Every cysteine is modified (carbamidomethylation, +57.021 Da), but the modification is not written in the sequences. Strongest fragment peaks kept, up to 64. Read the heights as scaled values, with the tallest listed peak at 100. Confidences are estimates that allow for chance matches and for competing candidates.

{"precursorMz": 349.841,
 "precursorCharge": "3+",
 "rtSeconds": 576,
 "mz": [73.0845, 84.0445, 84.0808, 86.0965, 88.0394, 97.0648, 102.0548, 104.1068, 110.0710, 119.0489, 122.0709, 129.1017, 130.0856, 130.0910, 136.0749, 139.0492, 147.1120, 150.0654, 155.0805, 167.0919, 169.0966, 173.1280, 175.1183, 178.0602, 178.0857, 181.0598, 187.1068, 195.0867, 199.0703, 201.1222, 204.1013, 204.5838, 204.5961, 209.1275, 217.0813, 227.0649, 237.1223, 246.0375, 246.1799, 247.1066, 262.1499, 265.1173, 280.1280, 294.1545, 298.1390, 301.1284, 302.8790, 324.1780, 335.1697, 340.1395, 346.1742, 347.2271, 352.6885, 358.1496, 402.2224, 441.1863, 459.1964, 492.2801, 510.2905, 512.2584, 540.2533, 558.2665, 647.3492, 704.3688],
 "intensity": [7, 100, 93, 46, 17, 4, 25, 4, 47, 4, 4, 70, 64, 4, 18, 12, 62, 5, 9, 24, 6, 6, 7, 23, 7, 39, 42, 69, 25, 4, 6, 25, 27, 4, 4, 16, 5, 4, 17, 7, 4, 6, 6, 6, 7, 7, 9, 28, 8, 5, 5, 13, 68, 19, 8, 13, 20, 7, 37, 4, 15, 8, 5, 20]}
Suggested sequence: EDVGHYTVK (99%)
Chemical formula: C46H70N12O16
Calculated monoisotopic mass: 1046.5033 Da
Explained intensity: 59%
From protein: Titin (Ttn, A2ASS6)
Location: 24002-24010
Taxon: Mus musculus
Neutral mass: 1046.501 Da
Order not shown by the fragments: E1-D2
Interpreted peaks:
147.1120 y(1)
246.1799 y(2)
347.2271 y(3)
510.2905 y(4)
647.3492 y(5)
324.1780 y(5)++
704.3688 y(6)
352.6885 y(6)++
402.2224 y(7)++
129.1017 y(1)-H2O
130.0856 y(1)-NH3
492.2801 y(4)-H2O
227.0649 b(2)-H2O
102.0548 a(1)
217.0813 a(2)
294.1545 int. VGH
358.1496 int. GHY
459.1964 int. GHYT
84.0445 E-H2O immonium
84.0808 K-NH3 immonium
88.0394 D immonium
110.0710 H immonium
136.0749 Y immonium

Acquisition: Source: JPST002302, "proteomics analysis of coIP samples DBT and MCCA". The specimen is from Mus musculus. Sample conditions: genotype: wild type; treatment: anti-DBT antibody pull-down. The protein sample was treated with trypsin for digestion. How were the spectra acquired? On Q Exactive, using HCD.